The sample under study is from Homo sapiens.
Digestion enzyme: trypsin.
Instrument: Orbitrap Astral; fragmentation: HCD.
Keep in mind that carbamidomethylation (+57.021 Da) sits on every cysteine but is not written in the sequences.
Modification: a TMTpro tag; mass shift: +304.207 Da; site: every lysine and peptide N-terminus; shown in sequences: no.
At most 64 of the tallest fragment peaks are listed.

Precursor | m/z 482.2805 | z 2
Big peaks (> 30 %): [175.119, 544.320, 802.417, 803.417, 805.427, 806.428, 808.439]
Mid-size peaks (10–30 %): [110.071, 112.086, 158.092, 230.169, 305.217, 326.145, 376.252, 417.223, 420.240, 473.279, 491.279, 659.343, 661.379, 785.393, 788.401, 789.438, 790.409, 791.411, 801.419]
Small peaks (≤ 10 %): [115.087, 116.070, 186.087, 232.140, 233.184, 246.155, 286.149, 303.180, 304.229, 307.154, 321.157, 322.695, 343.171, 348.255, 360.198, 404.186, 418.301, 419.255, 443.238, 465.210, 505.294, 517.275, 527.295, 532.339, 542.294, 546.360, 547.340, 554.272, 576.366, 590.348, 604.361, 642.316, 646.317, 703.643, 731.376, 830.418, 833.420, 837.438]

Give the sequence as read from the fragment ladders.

The uncharged mass of the precursor at m/z 482.2805 (2+) is 962.546 Da.

y series, read from the C-terminus, beginning at water plus a proton (19.018):
y1 175.119: +156.101 = R
y2 246.155: +71.036 = A
y3 303.180: +57.025 = G
y4 360.198: +57.018 = G
y5 473.279: +113.081 = L/I
y6 544.320: +71.041 = A
Subtracting the last y ion from MH+: 419.23 = D with the terminal +304.21

Reading the b ions from the N-terminus, with a proton (1.007) as the start:
b1 420.240: +419.233 = D with the terminal +304.21
b2 491.279: +71.039 = A
b3 604.361: +113.082 = L/I
b4 661.379: +57.018 = G
b? 789.438: +128.059 = a gap, perhaps Q, or A + G
Beyond the last b ion, up to the whole peptide (MH+, less water): 156.11 = R

The peptide comes out as DAIGGAR, calculated mass 962.547 Da. The masses do not tell L from I, so that choice is not read from the ladders.

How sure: 99%
Ion assignments:
112.09 → immonium R-17
158.09 → y1-17
175.12 → y1
186.09 → int GGA
246.16 → y2
286.15 → y3-17
303.18 → y3
343.17 → y4-17
360.20 → y4
420.24 → b1
473.28 → y5
491.28 → b2
527.30 → y6-17
544.32 → y6
576.37 → a3
604.36 → b3
661.38 → b4
789.44 → b6